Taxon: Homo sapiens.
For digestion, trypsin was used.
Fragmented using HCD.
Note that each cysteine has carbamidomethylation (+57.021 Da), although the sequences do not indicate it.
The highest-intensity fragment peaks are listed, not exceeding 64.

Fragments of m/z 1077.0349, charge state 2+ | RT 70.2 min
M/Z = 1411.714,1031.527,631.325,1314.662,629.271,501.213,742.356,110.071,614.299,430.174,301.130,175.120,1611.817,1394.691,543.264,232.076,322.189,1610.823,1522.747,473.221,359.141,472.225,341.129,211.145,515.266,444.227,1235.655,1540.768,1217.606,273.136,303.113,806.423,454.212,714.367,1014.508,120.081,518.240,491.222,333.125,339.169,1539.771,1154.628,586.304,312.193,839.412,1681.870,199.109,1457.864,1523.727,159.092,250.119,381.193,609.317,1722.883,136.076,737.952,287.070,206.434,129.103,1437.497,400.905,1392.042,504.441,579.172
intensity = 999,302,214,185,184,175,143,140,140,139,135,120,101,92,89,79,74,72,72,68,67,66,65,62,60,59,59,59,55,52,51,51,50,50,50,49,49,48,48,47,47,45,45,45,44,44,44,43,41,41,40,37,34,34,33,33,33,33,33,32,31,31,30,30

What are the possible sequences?
- LPTCAAQPPWPQGGQIEFR - 0.99

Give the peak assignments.
175.120 [y1]; 322.189 [y2]; 806.423 [y7]; 1031.527 [y9]; 1217.606 [y10]; 609.317 [y10++]; 1314.662 [y11]; 1411.714 [y12]; 1539.771 [y13]; 1610.823 [y14]; 1681.870 [y15]; 211.145 [b2]; 312.193 [b3]; 472.225 [b4]; 543.264 [b5]; 614.299 [b6]; 742.356 [b7]; 839.412 [b8]; 1014.508 [y9-NH3]; 1394.691 [y12-NH3]; 1522.747 [y13-NH3]; 454.212 [b4-H2O]; 444.227 [a4]; 515.266 [a5]; 586.304 [a6]; 714.367 [a7]; 199.109 [int. PT]; 232.076 [int. CA]; 303.113 [int. CAA]; 333.125 [int. TCA]; 341.129 [int. PTC-H2O]; 359.141 [int. PTC]; 381.193 [int. PPW]; 430.174 [int. PTCA]; 501.213 [int. PTCAA]; 629.271 [int. PTCAAQ]; 120.081 [immonium F]; 159.092 [immonium W]; 1540.768 [y13 isotope]; 1611.817 [y14 isotope]

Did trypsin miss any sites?
No.